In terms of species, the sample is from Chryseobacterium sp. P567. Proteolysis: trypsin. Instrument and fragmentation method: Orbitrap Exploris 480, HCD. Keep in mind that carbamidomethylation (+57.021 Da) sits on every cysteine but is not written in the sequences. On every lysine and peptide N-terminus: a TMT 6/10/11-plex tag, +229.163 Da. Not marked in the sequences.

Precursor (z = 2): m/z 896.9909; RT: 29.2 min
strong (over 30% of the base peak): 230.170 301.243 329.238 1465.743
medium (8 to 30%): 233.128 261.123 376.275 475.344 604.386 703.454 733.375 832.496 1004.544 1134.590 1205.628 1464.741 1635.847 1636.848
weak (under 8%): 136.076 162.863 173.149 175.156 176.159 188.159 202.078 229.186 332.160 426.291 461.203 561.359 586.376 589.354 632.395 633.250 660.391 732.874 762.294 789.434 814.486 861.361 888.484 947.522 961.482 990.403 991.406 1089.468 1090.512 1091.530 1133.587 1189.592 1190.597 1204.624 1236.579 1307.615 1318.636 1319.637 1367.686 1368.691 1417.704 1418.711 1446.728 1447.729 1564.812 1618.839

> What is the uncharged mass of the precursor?
(m/z − 1.00728) × 2 = 1791.967 Da.

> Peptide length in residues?
12 residues long.

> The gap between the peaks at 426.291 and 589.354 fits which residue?
For a gap of 163.063, the match is tyrosine (Y), with residue mass 163.063.

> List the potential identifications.
VPYAEGDEVEVK
Certainty: very high

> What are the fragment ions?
{"y1": 376.275, "y2": 475.344, "y3": 604.386, "y4": 703.454, "y5": 832.496, "y6": 947.522, "y7": 1004.544, "y8": 1133.587, "y9": 1204.624, "y10": 1367.686, "y11": 1464.741, "y11++": 732.874, "b1": 329.238, "b2": 426.291, "b3": 589.354, "b4": 660.391, "b5": 789.434, "b7": 961.482, "b9": 1189.592, "b10": 1318.636, "b11": 1417.704, "y3-H2O": 586.376, "y5-H2O": 814.486, "y11-H2O": 1446.728, "a1": 301.243, "a3": 561.359, "a4": 632.395, "p-NH3++": 888.484, "int. PY-CO": 233.128, "int. PY": 261.123, "int. PYA": 332.160, "int. PYAE": 461.203, "int. PYAEGD": 633.250, "immonium Y": 136.076, "cleaved tag": 230.170, "y8 isotope": 1134.590, "b9 isotope": 1190.597, "y9 isotope": 1205.628}

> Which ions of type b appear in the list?
b1, b2, b3, b4, b5, b7, b9, b10 and b11.

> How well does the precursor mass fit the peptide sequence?
The computed m/z is 896.9903; the error is therefore +0.7 ppm.

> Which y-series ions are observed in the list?
y1, y2, y3, y4, y5, y6, y7, y8, y9, y10 and y11.